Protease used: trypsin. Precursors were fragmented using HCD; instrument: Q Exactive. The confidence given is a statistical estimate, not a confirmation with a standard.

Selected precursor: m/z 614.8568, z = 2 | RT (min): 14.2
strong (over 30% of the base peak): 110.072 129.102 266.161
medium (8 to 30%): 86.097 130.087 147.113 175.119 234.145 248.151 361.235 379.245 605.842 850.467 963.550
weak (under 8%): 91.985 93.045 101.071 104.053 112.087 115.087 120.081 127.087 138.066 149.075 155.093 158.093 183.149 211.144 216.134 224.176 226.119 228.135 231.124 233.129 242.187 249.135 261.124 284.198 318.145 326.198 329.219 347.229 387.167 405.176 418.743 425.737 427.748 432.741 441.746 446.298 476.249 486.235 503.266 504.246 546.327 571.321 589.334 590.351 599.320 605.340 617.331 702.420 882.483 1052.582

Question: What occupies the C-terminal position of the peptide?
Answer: It is lysine (K).

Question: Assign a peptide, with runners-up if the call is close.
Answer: HKLPYGSVLSK, probability 0.99

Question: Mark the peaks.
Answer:
- 86.097: immonium L/I
- 110.072: immonium H
- 129.102: y1-H2O+
- 130.087: y1-NH3+
- 147.113: y1+
- 183.149: internal LP-CO
- 211.144: internal LP
- 216.134: y2-H2O+
- 233.129: internal PY-CO
- 234.145: y2+
- 242.187: internal KL
- 248.151: b2-H2O+
- 249.135: b2-NH3+
- 261.124: internal PY
- 266.161: b2+
- 318.145: internal PYG
- 329.219: y3-H2O+
- 347.229: y3+
- 361.235: b3-H2O+
- 379.245: b3+
- 405.176: internal PYGS
- 425.737: y8++
- 432.741: b8-H2O++
- 441.746: b8++
- 446.298: y4+
- 504.246: internal PYGSV
- 546.327: y10++
- 590.351: y6+
- 617.331: internal PYGSVL
- 850.467: y8+
- 882.483: b8+
- 963.550: y9+

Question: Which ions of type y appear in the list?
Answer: y1, y2, y3, y4, y6, y8, y9 and y10.

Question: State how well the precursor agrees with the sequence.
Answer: The deviation from the calculated m/z of 614.8561 is +1.2 ppm.

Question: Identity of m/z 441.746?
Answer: m/z 441.746, ion b8++, the first 8 residues (HKLPYGSV), charge 2+.

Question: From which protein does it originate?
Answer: DNA-directed RNA polymerase subunit beta' (rpoC, A0A191W0Z3), residues 995 to 1005.